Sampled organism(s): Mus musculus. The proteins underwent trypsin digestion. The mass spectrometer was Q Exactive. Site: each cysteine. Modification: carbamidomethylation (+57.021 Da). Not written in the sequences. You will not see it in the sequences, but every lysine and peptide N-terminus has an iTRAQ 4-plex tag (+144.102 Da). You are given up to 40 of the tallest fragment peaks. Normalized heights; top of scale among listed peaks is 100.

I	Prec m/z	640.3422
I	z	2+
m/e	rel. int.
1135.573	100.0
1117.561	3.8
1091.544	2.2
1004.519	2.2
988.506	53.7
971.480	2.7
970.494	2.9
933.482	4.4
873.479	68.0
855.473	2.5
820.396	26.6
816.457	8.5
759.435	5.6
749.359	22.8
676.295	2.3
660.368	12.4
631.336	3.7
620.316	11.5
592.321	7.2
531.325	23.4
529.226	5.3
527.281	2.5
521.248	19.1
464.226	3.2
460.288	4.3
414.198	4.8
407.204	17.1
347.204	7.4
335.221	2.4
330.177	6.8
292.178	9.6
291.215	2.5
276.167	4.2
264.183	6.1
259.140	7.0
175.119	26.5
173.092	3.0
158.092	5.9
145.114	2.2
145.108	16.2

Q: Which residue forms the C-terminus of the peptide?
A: Arginine, R.

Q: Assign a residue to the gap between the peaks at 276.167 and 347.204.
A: That is a gap of 71.037, so it matches alanine (A) (residue mass 71.037).

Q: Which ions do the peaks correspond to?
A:
  873.48 y9
  988.51 y10
  820.40 b7
  175.12 y1
  531.33 y5
  749.36 b6
  521.25 b4
  407.20 b2
  145.11 intact tag
  660.37 y6
  620.32 b5
  292.18 b1
  816.46 y8
  347.20 y3
  592.32 a5
  259.14 y2-NH3
  330.18 y3-NH3
  264.18 a1
  158.09 y1-NH3
  759.44 y7
  933.48 b8
  460.29 y4
  276.17 y2
  631.34 precursor-H2O²⁺
  464.23 b3
  173.09 int AT
  970.49 y10-H2O
  971.48 y10-NH3
  855.47 y9-H2O
  1004.52 b9

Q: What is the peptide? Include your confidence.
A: FDGGVEAIATR [high, 99%]

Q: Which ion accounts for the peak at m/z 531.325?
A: The peak at m/z 531.325 belongs to y5, i.e. the last 5 residues (AIATR), charge 1+.

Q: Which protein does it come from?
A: Mannosyl-oligosaccharide 1,2-alpha-mannosidase IA (Man1a1, P45700), residues 528 to 538; number of other genes with the same peptide: 1.

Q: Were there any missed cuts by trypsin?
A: There are none.